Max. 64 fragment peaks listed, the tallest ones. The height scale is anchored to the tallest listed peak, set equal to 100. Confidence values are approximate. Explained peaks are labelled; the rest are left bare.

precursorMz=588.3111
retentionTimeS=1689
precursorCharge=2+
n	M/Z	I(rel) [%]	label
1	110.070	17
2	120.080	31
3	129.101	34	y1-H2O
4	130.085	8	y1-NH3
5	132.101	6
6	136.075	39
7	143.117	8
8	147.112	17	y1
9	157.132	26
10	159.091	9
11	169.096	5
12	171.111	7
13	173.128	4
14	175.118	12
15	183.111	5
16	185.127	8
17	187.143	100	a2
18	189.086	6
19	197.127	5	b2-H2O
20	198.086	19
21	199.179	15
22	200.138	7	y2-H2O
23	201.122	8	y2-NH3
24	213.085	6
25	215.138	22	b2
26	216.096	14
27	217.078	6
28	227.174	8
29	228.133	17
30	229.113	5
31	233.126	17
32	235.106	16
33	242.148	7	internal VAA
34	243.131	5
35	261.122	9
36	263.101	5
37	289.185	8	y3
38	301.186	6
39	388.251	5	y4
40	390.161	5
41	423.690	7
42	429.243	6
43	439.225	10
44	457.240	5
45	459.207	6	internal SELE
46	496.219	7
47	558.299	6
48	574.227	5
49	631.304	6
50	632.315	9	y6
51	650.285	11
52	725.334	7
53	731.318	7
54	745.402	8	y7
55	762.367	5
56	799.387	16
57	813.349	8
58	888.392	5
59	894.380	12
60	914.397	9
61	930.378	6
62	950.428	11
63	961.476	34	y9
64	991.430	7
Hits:
1. TISELEDVAAK: almost certain
Modifications: none
Molecular formula: C50H86N12O20
Calculated mass: 1174.6081 Da
Mass error: -0.4 ppm
Explained intensity: 36%
Bonds covered: 6 of 10
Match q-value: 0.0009
Observed mass: 1174.608 Da

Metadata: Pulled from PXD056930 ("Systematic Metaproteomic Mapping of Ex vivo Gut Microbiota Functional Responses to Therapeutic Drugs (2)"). Recorded for this sample: organism: human gut metagenome; material: feces (ex vivo cultured gut microbiota). The sample was digested using trypsin. Instrument used: Orbitrap Exploris 480. Fragmentation used: HCD.